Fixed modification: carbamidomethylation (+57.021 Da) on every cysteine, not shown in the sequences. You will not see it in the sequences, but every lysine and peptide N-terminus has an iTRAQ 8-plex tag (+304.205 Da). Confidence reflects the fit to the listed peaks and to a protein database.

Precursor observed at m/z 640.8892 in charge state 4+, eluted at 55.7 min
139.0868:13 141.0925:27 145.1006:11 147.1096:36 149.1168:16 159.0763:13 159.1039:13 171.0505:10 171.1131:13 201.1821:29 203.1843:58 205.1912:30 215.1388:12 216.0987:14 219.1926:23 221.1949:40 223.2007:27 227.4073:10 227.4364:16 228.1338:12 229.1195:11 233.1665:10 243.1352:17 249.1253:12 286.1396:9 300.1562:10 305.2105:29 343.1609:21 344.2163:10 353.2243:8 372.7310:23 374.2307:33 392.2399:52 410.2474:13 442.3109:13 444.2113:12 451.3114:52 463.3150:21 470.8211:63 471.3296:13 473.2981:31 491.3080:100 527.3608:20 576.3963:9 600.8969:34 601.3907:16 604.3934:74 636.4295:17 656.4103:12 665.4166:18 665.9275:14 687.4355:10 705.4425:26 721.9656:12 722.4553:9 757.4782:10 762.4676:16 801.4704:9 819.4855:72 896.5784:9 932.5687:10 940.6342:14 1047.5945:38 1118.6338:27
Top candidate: SVLTGGLDALEFIGKK
Estimated probability: 99%
Calculated monoisotopic mass: 2559.5404 Da; Precursor error: -5.0 ppm; Bond coverage: 15 of 15; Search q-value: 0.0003; Measured neutral mass: 2559.528 Da
Peaks accounted for: 159.0763 is TG internal, 171.1131 is GL internal, 215.1388 is LT internal, 216.0987 is TGG internal, 228.1338 is GGL internal, 229.1195 is LD internal, 286.1396 is GLD internal, 300.1562 is LDA internal, 305.2105 is intact tag, 343.1609 is GGLD internal, 392.2399 is b1, 442.3109 is y2^2, 451.3114 is y1, 463.3150 is a2, 470.8211 is y3^2, 473.2981 is b2-18, 491.3080 is b2, 527.3608 is y4^2, 576.3963 is a3, 600.8969 is y5^2, 604.3934 is b3, 656.4103 is y6-18^2, 665.4166 is y6^2, 687.4355 is b4-18, 705.4425 is b4, 721.9656 is y7^2, 757.4782 is y8^2, 762.4676 is b5, 801.4704 is b6-18, 819.4855 is b6, 932.5687 is b7, 940.6342 is y3, 1047.5945 is b8, 1118.6338 is b9

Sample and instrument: Organism: Capra hircus. The sample: strain: Anhui white goat; material: ovary; itraq mix: prepubertal and pubertal ovaries. The sample was digested using trypsin. Run on Q Exactive HF.